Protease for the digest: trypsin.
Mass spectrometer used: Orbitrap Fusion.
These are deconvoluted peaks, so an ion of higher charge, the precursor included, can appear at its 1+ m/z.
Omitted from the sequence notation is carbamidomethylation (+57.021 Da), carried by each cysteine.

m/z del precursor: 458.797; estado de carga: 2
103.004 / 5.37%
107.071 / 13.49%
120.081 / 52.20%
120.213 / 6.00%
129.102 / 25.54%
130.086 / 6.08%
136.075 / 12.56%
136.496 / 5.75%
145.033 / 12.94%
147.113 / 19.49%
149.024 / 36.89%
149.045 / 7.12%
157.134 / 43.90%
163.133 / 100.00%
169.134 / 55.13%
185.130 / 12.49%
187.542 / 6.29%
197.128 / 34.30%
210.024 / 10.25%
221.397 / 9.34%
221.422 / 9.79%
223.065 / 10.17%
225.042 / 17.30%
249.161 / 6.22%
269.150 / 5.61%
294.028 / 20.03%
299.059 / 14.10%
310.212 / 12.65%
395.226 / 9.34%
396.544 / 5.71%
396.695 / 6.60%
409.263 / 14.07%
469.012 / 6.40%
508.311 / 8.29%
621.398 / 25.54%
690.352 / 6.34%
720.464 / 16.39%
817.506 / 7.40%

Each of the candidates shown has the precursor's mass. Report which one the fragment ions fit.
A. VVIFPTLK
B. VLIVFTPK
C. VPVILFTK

Best fit: C
Matches among the b and y ions: 3 for A, 3 for B and 7 for C.

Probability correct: 99%
Ions assigned: 169.134 a2, 120.081 F immonium, 197.128 b2, 129.102 y1-H2O, 621.398 y5, 147.113 y1, 720.464 y6, 409.263 y7²⁺, 310.212 int PVI, 395.226 y3, 508.311 y4, 130.086 y1-NH3